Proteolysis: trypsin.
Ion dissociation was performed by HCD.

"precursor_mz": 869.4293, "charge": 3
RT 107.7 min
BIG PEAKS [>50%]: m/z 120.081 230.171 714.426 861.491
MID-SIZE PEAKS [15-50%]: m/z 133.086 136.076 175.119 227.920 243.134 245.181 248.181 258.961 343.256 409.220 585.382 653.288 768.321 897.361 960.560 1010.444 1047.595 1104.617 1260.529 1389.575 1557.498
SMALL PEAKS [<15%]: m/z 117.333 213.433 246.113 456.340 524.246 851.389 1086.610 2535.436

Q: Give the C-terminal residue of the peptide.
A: Arginine, written R.

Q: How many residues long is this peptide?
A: Peptide length = 20 residues.

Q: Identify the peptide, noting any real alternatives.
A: [+229.1629]-IIEEFVSGLESYIEDEDSFR (confident)

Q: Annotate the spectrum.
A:
120.081  F immonium
136.076  Y immonium
175.119  y1
230.171  intact tag
243.134  internal-IE
343.256  b1
409.220  y3
456.340  b2
524.246  y4
585.382  b3
653.288  y5
714.426  b4
768.321  y6
861.491  b5
897.361  y7
960.560  b6
1010.444  y8
1047.595  b7
1086.610  b8-H2O
1104.617  b8
1260.529  y10
1389.575  y11